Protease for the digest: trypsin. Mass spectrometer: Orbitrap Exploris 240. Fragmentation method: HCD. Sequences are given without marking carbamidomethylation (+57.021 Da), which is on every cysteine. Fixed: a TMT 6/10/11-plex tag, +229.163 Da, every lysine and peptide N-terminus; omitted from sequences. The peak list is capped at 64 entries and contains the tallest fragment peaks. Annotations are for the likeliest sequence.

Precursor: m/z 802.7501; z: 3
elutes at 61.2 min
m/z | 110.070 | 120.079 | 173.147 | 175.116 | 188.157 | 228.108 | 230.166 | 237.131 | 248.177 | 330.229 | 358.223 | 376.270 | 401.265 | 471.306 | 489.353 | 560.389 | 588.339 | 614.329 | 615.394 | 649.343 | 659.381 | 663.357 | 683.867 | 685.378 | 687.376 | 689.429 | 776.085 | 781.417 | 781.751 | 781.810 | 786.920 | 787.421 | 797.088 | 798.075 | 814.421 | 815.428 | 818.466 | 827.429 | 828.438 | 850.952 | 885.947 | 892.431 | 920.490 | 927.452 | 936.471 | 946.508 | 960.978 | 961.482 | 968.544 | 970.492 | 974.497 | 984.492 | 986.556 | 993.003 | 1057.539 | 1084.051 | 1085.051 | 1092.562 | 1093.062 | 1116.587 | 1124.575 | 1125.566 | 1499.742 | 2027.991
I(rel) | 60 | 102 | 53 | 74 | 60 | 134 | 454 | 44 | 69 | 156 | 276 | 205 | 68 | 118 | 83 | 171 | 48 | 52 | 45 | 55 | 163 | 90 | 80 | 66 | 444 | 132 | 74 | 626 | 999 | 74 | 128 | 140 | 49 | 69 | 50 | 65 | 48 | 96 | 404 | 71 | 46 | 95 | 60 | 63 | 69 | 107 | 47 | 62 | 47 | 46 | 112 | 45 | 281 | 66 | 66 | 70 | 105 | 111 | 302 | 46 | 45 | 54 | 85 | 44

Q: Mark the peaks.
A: 376.270 -> y1+ +K | 489.353 -> y2+ +L | 560.389 -> y3+ +A | 689.429 -> y4+ +E | 818.466 -> y5+ +E | 986.556 -> y7+ +PA | 786.920 -> y12++ | 358.223 -> b1+ +Q | 471.306 -> b2+ +L | 687.376 -> b4+ +TD | 968.544 -> y7-H2O+ | 827.429 -> b6-CH4SO+ | 974.497 -> b7-CH4SO+ | 330.229 -> a1+ | 659.381 -> a4+ | 781.417 -> precursor-CH4SO+++ | 120.079 -> imm F | 230.166 -> cleaved tag | 781.751 -> precursor-CH4SO+++ isotope | 787.421 -> y12++ isotope

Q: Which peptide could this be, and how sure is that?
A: QLTDM[Oxidation]GFPREPAEEALK - near certain